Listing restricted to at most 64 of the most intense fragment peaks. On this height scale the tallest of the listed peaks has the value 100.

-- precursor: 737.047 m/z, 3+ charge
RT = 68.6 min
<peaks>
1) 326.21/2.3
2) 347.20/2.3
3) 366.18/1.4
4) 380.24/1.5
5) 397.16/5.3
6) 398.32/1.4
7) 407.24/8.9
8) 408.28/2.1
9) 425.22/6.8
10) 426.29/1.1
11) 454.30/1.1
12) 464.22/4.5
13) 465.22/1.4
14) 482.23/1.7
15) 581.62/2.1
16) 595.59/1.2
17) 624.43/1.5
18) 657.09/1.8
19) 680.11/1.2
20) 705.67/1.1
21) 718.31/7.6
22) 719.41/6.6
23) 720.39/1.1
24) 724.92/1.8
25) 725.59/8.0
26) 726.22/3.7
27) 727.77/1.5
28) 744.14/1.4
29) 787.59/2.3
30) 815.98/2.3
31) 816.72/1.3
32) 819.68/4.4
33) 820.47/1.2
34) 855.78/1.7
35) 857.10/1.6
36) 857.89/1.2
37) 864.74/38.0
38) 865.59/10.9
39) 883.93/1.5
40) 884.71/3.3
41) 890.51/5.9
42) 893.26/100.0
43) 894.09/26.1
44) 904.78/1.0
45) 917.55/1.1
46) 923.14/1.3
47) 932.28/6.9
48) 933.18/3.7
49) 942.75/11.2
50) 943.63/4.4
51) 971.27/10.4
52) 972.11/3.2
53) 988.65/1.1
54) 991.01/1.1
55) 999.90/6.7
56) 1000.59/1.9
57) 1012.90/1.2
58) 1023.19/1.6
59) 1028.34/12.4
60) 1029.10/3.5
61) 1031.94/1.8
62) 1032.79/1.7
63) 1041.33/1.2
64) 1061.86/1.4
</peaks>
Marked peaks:
* 347.20 = y3 +LSK
* 787.59 = y14++
* 815.98 = y15++ +G
* 864.74 = y16++ +P
* 893.26 = y17++ +G
* 942.75 = y18++ +V
* 971.27 = y19++ +G
* 1028.34 = y21++ +GG
* 326.21 = b5
* 425.22 = b6 +V
* 932.28 = b20++
* 407.24 = b6-H2O
* 408.28 = b6-H2O 13C
* 426.29 = b6 13C
Peptide candidates: {"GPGGGVGPGSPVEMLADRLDLSK": 0.99}
Molecular formula: C94H157N27O32S | Calculated monoisotopic mass: 2208.1209 Da | Backbone bonds with an ion: 8 of 22 | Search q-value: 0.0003 | Measured neutral mass: 2208.119 Da | Order not shown by the fragments: G1-P2, S10-D20, L21-K23

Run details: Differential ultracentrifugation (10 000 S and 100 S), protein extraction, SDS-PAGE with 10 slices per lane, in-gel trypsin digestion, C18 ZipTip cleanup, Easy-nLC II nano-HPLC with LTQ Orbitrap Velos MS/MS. Conditions of this sample: run type: fraction series; organism: Methanosaeta and Candidatus Velamenicoccus archaeovorus (enrichment culture); material: cells; medium: methanogenic medium with limonene as carbon source; fraction: gel slice 10. The proteins were cleaved with trypsin. Fragmentation by CID; spectra measured on LTQ Orbitrap Velos. Low-resolution MS/MS; allow 0.5 m/z on fragment masses.